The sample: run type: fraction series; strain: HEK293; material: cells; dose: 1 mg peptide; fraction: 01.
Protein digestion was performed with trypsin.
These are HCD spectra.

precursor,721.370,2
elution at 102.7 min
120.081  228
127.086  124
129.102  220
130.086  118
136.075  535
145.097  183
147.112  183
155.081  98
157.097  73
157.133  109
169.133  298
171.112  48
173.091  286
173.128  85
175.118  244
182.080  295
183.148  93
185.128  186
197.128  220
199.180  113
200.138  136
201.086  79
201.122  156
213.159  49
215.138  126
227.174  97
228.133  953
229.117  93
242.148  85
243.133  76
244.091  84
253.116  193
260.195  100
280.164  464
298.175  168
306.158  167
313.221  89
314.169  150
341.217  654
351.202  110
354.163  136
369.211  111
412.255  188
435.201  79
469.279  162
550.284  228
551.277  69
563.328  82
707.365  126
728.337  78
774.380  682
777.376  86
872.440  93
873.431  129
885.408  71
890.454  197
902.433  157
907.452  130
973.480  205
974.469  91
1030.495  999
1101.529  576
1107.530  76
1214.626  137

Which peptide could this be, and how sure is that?
[Carbamyl]-AILAGAQPIEEMR [confident, 99%]

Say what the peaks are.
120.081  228 [unknown]
127.086  124 [unknown]
129.102  220 [unknown]
130.086  118 [unknown]
136.075  535 [unknown]
145.097  183 [unknown]
147.112  183 [unknown]
155.081  98 [unknown]
157.097  73 [unknown]
157.133  109 [internal LA-CO]
169.133  298 [unknown]
171.112  48 [unknown]
173.091  286 [unknown]
173.128  85 [unknown]
175.118  244 [y1]
182.080  295 [unknown]
183.148  93 [unknown]
185.128  186 [internal LA]
197.128  220 [unknown]
199.180  113 [internal IL-CO]
200.138  136 [a2]
201.086  79 [unknown]
201.122  156 [unknown]
213.159  49 [unknown]
215.138  126 [internal IE-CO]
227.174  97 [internal IL]
228.133  953 [b2]
229.117  93 [unknown]
242.148  85 [internal LAG]
243.133  76 [internal IE]
244.091  84 [unknown]
253.116  193 [unknown]
260.195  100 [unknown]
280.164  464 [unknown]
298.175  168 [unknown]
306.158  167 [y2]
313.221  89 [a3]
314.169  150 [unknown]
341.217  654 [b3]
351.202  110 [unknown]
354.163  136 [unknown]
369.211  111 [unknown]
412.255  188 [b4]
435.201  79 [y3]
469.279  162 [b5]
550.284  228 [unknown]
551.277  69 [y10++]
563.328  82 [unknown]
707.365  126 [unknown]
728.337  78 [unknown]
774.380  682 [y6]
777.376  86 [unknown]
872.440  93 [unknown]
873.431  129 [unknown]
885.408  71 [y7-NH3]
890.454  197 [unknown]
902.433  157 [y7]
907.452  130 [unknown]
973.480  205 [y8]
974.469  91 [unknown]
1030.495  999 [y9]
1101.529  576 [y10]
1107.530  76 [unknown]
1214.626  137 [y11]

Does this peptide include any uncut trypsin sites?
Zero missed sites.

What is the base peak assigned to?
mz=1030.495; ion=y9; description=the last 9 residues (GAQPIEEMR), charge 1+

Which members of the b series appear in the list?
b2, b3, b4 and b5.

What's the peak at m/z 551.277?
Identity of m/z 551.277: y10++ - the last 10 residues (AGAQPIEEMR), charge 2+.